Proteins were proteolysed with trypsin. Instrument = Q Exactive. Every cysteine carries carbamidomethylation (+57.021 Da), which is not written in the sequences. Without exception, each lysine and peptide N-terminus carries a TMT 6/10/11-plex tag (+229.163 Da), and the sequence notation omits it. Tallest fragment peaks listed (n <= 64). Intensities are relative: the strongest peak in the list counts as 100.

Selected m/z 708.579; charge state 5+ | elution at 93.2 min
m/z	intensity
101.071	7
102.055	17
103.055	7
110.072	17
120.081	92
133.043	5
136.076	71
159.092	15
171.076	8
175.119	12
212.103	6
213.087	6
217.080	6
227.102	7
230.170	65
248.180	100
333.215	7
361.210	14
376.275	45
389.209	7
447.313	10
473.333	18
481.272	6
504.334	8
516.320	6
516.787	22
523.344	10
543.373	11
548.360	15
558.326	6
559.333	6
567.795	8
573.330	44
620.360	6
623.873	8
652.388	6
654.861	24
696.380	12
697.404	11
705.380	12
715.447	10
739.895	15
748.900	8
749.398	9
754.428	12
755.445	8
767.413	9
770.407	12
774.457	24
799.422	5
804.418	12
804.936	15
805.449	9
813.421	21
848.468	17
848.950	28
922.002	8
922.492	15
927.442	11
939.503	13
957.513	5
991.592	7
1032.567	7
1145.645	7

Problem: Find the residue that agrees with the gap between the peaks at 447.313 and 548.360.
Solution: Subtraction gives 101.047, which matches the residue mass of threonine (T) (101.048).

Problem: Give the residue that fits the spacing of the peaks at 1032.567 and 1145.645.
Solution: Observed difference: 113.078. Matching residue: leucine or isoleucine (L/I). Residue mass: 113.084.

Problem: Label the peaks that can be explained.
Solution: {"y1 +K": 376.275, "y2 +A": 447.313, "y3 +T": 548.360, "y5 +PE": 774.457, "y7++ +KD": 623.873, "y8++ +F": 697.404, "y9++ +N": 754.428, "y11++ +ST": 848.468, "y12++ +F": 922.002, "y13++ +A": 957.513, "b4++": 389.209, "b6++ +AL": 481.272, "b7 +A": 1032.567, "b7++": 516.787, "b8 +L": 1145.645, "b8++": 573.330, "b9++ +Y": 654.861, "b10++ +T": 705.380, "b11++ +S": 748.900, "b12++ +E": 813.421, "b10-H2O++": 696.380, "b11-H2O++": 739.895, "b12-H2O++": 804.418, "internal DP": 213.087, "internal SE": 217.080, "internal PE": 227.102, "internal FKD": 620.360, "E immonium": 102.055, "F immonium": 120.081, "Y immonium": 136.076, "intact tag": 230.170, "b11++ isotope": 749.398}

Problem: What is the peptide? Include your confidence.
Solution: FREDALALYTSEAFSTNFKDPETAK (prob. 99%)

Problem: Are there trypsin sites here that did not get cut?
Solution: 2, C-terminal to R2 and K19.

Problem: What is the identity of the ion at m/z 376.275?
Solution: Assignment for m/z 376.275: y1, i.e. the last residue (K), charge 1+.